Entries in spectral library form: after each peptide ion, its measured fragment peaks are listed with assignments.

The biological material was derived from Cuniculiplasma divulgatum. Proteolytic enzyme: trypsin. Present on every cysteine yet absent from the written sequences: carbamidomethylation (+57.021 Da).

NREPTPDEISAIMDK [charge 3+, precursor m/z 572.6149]
121.081  3
129.099  22
147.110  6
155.077  5
197.125  10
201.120  25
226.118  5
243.130  7
244.125  4 y2-H2O
249.118  4
262.142  11 y2
272.156  3
342.128  4
353.152  9
400.192  5 b3
401.208  4
403.228  4
466.238  7
470.218  4 b8²⁺
484.665  5
514.259  6
526.753  4 b9²⁺
528.243  8
534.203  17
539.008  4
544.219  6
546.736  4
559.771  8 y10²⁺
570.278  4 b10²⁺
577.302  3 y5
585.265  8
585.927  5
587.953  4
589.966  4
595.638  31
596.312  15
598.300  12 b5
604.301  9
606.363  5
620.298  13
660.367  8
664.339  12 y6
665.333  4
676.842  7
713.312  4
744.403  10
748.397  4
784.323  100
802.358  4
810.378  5 b7
844.434  5
854.405  3
897.407  5
939.423  13 b8
1017.387  4
1032.455  26
1094.497  12
1118.549  5 y10
1251.602  3
1324.691  4
1364.665  3
1417.695  7
1427.663  4 y13-H2O
1492.740  25
How sure: 0.99

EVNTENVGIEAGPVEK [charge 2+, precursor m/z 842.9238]
201.120  5 a2
215.136  7
242.146  3
276.153  3 y2
311.666  3
319.106  3
320.122  6
325.148  4 b3-H2O
343.159  4 b3
343.201  3
365.143  3
412.254  7
417.233  4
426.196  4 b4-H2O
437.251  4
438.152  5
444.207  5 b4
472.276  5 y4
488.255  13
494.235  9
500.306  100
510.267  9
514.740  4
521.260  4
526.771  8
538.763  10
539.257  4
555.239  5 b5-H2O
558.223  3
558.247  4
563.609  3
564.271  5
570.209  70
571.616  5
573.250  6 b5
574.261  3
580.257  7
580.590  7
580.931  3
586.183  8
597.294  10
600.336  11 y6
728.867  7 y14²⁺
729.378  28 y7
729.381  4
768.354  6 b7-H2O
769.348  7 b7-NH3
786.364  15 b7
852.847  5
869.881  7
899.486  90 y9
937.488  5
956.471  5 b9
970.508  4
998.555  14 y10
1041.540  5
1093.513  25
1112.598  40 y11
1170.579  4
1241.645  15 y12
1281.609  3
1342.691  15 y13
1456.737  10 y14
1483.711  7
How sure: 0.99

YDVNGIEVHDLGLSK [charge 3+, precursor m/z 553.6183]
136.072  15
172.069  1
187.104  3
234.141  2 y2
251.100  4 a2
253.091  2
267.146  6
268.153  1
279.095  5 b2
285.153  1
288.199  2
295.140  2
414.194  1
415.032  1
463.181  1
496.784  1
517.333  2 y5
531.258  1
547.610  1 precursor-H2O³⁺
547.947  4 precursor-NH3³⁺
561.271  1
591.968  3
592.299  4
594.280  1
619.324  3
622.663  2
632.361  1 y6
633.341  1
635.643  2
651.307  2
674.646  1
690.881  11 y13²⁺
693.301  2
734.357  3
744.858  1
749.378  2
769.421  5 y7
821.384  25
831.939  2
841.336  1
868.489  3 y8
874.925  1
878.476  2
910.403  3
922.455  2
968.452  5
990.976  9
997.536  8 y9
997.544  1
1007.422  3
1115.520  29
1167.634  7 y11
1281.682  9 y12
1363.717  1 y13-NH3
1495.777  10 y14
1558.821  1
1658.838  100 precursor
How sure: 0.99